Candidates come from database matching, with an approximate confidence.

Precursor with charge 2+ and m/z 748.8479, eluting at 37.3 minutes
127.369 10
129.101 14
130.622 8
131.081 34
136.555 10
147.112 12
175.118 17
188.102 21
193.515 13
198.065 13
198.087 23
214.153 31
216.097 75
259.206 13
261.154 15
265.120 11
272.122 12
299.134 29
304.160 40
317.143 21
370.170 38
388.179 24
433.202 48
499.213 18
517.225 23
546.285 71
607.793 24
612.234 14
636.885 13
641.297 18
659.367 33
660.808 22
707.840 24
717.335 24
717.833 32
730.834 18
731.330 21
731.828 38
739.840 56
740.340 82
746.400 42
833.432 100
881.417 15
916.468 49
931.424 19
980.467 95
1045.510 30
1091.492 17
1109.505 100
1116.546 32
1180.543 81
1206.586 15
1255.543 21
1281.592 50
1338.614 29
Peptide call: (cam)-TGTAEM(ox)SSILEER (prob. 85%) or other (prob. 15%)
Monoisotopic mass: 1495.6824 Da | Error: -0.8 ppm | Share of listed intensity explained: 75% | Cleavages seen: 12 of 12 | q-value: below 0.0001 | Species: Homo sapiens | Neutral mass: 1495.681 Da | Residues whose order the peaks leave open: none
Explained peaks: y9 1109.505 | y7 833.432 | y8 980.467 | parent-H2O^2+i 740.340 | y10 1180.543 | b2 216.097 | y4 546.285 | parent-H2O^2 739.840 | y11 1281.592 | y8-CH4SO 916.468 | y3 433.202 | y6 746.400 | y2 304.160 | b4-H2O 370.170 | a1 131.081 | y5 659.367 | y10-CH4SO 1116.546 | y9-CH4SO 1045.510 | b3-H2O 299.134 | y12 1338.614 | b4 388.179 | b5 517.225 | b2-H2O 198.087 | y12-H2O^2 660.808 | a2 188.102 | b3 317.143 | b5-H2O 499.213 | y11^2 641.297 | y1 175.118 | y9-H2O 1091.492

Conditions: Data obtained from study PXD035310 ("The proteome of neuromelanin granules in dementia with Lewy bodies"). The sample was taken from Homo sapiens. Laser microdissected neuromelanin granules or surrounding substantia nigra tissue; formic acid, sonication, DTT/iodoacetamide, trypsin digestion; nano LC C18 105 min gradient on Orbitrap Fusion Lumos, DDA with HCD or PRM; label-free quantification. Enzyme: trypsin. Acquired on Orbitrap Fusion Lumos with HCD.